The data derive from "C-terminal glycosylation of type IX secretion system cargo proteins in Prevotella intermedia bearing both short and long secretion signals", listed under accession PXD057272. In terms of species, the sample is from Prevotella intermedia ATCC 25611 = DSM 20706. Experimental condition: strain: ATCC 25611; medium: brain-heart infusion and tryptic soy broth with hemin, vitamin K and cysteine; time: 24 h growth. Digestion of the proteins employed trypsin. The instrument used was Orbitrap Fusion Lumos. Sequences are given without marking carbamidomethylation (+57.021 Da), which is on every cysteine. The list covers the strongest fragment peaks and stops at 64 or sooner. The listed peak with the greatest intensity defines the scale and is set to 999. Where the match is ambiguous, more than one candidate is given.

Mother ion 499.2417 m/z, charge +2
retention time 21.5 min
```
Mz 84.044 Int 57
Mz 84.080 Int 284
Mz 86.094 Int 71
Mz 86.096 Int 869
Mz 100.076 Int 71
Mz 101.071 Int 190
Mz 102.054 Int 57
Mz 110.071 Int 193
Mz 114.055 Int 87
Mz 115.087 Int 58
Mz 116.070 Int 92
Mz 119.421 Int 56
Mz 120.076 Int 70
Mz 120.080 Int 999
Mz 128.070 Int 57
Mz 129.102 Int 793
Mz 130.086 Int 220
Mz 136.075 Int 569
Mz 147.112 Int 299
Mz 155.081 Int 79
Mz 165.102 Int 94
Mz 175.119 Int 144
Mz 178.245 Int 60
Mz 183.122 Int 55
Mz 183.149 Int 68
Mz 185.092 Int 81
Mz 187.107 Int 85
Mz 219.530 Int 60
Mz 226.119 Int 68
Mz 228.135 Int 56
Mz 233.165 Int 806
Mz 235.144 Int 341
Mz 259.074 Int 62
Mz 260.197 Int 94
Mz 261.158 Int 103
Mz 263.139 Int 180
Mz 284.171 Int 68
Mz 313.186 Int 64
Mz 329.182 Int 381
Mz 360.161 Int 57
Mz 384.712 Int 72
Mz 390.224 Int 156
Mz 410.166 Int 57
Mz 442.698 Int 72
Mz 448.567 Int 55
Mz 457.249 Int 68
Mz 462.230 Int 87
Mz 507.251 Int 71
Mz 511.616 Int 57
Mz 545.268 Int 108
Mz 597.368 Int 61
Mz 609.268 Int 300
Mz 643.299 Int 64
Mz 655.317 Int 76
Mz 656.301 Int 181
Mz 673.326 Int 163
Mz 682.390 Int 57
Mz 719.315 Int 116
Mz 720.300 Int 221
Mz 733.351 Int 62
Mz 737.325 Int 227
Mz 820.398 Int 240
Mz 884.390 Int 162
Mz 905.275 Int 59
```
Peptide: LFQM[+15.9949]NSNK [secure]
Mods: oxidation on M4
Formula: C42H68N12O14S
Calculated mass: 996.4699 Da
Bond coverage: 6 of 7
Source protein: Elongation factor G (fusA, A0A0S3UJJ2)
Protein positions: 358-365
Organism: Prevotella intermedia
Precursor neutral mass: 996.469 Da
Marked peaks:
- imm. Q-NH3, 84.04
- imm. K-NH3, 84.08
- imm. L/I, 86.10
- imm. Q, 101.07
- imm. F, 120.08
- y1-H2O, 129.10
- y1-NH3, 130.09
- y1, 147.11
- a2, 233.17
- b2, 261.16
- y6-H2O²⁺, 360.16
- y7²⁺, 442.70
- y4, 462.23
- y5-CH4SO, 545.27
- y5, 609.27
- y6-CH4SO, 673.33
- b6-H2O, 719.32
- b6-NH3, 720.30
- b6, 737.33
- y7-CH4SO, 820.40
- y7, 884.39